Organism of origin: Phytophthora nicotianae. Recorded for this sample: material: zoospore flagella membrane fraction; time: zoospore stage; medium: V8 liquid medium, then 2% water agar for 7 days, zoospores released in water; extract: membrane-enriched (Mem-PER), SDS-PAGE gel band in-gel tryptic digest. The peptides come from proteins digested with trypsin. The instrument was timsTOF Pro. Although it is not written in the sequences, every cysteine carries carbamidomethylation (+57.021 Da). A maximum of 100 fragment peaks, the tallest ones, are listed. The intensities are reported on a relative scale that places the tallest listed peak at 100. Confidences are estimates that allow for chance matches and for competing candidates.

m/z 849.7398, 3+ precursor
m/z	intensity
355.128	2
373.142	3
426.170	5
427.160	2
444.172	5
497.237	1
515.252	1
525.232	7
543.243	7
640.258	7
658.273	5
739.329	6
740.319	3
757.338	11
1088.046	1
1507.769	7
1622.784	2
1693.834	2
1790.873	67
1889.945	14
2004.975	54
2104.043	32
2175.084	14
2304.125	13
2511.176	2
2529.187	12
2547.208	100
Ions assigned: 1507.769 y14 | 1622.784 y15 +D | 1693.834 y16 +A | 1790.873 y17 +P | 1889.945 y18 +V | 2004.975 y19 +D | 2104.043 y20 +V | 2175.084 y21 +A | 1088.046 y21++ | 2304.125 y22 +E | 373.142 b3 +ENE | 444.172 b4 +A | 543.243 b5 +V | 658.273 b6 +D | 757.338 b7 +V | 355.128 b3-H2O | 426.170 b4-H2O | 525.232 b5-H2O | 640.258 b6-H2O | 739.329 b7-H2O | 740.319 b7-NH3 | 515.252 a5 | 2547.208 p
Match: ENEAVDVPADPDHGDSPWGIVSIK, probable, 90%
Modifications: none | Theoretical neutral mass: 2546.1925 Da | Bond coverage: 9 of 23 | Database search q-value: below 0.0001 | Neutral mass: 2546.198 Da | Stretches of unproven order: E1-N2, P11-K24